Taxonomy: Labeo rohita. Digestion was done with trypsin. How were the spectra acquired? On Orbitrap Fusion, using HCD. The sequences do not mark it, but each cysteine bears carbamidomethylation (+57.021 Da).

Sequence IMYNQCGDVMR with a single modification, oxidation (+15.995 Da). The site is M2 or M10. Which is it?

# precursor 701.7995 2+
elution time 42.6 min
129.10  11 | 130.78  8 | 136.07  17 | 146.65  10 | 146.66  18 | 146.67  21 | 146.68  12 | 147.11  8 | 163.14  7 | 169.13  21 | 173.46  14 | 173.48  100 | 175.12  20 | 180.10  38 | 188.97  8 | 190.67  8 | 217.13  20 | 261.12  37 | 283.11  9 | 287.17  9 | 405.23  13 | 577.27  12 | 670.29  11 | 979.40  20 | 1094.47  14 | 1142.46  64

So it is M2: IM(+15.99)YNQCGDVMR. b2 at 261.12, y8 at 979.40 and y9 at 1142.46 can be matched with the modification on M2, but not with it on M10.

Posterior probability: 99%
Explained peaks:
175.12: y1 +R
405.23: y3 +VM
577.27: y5 +GD
979.40: y8 +NQC
1142.46: y9 +Y
261.12: b2 +IM(+15.99)
136.07: imm(Y)